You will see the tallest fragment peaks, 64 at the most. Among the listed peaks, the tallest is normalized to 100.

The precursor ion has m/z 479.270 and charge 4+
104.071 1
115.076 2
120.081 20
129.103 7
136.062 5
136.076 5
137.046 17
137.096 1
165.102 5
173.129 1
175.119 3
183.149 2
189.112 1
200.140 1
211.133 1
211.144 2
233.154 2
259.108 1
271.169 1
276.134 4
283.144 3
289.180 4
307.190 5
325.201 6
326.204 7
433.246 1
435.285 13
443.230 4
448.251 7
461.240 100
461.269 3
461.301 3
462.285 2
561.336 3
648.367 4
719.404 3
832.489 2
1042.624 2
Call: FQYFSAKPLLASLSK[Carboxymethyl]R 75%
Peak assignments: 120.081 is imm(F) | 136.076 is imm(Y) | 175.119 is y1+ | 259.108 is b2-NH3+ | 276.134 is b2+ | 448.251 is y3+ | 561.336 is y4+ | 648.367 is y5+ | 719.404 is y6+ | 832.489 is y7+ | 1042.624 is y9+

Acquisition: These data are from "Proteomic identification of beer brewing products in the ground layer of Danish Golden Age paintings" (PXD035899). Recorded for this sample: material: painting ground layer (canvas). Digested with trypsin. Instrument used: Q Exactive HF. Fragmentation used: HCD.